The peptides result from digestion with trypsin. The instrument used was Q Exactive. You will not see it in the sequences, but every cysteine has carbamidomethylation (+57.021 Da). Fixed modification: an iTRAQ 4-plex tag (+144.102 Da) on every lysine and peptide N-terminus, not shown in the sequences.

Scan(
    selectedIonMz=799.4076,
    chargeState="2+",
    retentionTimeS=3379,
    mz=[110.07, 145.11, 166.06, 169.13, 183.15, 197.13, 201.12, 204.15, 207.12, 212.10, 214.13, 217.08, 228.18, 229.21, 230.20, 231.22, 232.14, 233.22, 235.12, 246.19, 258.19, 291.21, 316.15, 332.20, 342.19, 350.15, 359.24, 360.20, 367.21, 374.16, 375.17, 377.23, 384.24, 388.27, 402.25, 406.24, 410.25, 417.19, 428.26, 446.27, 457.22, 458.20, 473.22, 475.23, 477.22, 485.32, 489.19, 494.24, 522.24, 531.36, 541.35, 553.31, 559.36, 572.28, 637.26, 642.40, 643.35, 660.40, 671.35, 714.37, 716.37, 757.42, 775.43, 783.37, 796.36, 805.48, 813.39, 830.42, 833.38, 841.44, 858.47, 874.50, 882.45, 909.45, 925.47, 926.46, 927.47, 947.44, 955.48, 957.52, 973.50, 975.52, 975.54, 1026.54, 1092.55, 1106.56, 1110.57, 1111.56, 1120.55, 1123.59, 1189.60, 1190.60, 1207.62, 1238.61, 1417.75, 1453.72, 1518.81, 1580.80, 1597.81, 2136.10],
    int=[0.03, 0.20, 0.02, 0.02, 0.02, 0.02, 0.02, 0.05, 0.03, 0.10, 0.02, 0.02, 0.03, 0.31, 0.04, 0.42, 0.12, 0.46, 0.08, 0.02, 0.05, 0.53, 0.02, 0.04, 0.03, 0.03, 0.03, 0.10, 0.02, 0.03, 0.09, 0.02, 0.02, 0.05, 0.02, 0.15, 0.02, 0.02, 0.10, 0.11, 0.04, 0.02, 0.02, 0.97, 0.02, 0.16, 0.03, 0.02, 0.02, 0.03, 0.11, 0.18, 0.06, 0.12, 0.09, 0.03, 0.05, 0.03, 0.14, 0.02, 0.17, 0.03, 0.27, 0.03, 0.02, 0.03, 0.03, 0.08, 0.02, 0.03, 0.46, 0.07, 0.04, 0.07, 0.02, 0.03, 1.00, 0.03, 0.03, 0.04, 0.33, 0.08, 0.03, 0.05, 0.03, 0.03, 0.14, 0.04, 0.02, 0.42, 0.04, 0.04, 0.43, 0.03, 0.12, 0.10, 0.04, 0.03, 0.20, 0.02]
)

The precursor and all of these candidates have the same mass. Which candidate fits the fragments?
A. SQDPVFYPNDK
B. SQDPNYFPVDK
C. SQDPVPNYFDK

Answer: C

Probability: 0.99
Fragment matches:
ion	m/z
intact tag	145.11
internal PV-CO	169.13
internal PV	197.13
a1	204.15
internal PN	212.10
b1	232.14
y1	291.21
a2	332.20
b2-H2O	342.19
b2	360.20
internal PNY	375.17
y2	406.24
b3-H2O	457.22
b3-NH3	458.20
b3	475.23
internal PNYF	522.24
y3	553.31
b4	572.28
internal PNYFD	637.26
a5	643.35
b5	671.35
y4	716.37
y5-NH3	813.39
y5	830.42
b7	882.45
y6-H2O	909.45
y6	927.47
y7	1026.54
y8-NH3	1106.56
y8	1123.59
y9	1238.61
precursor	1597.81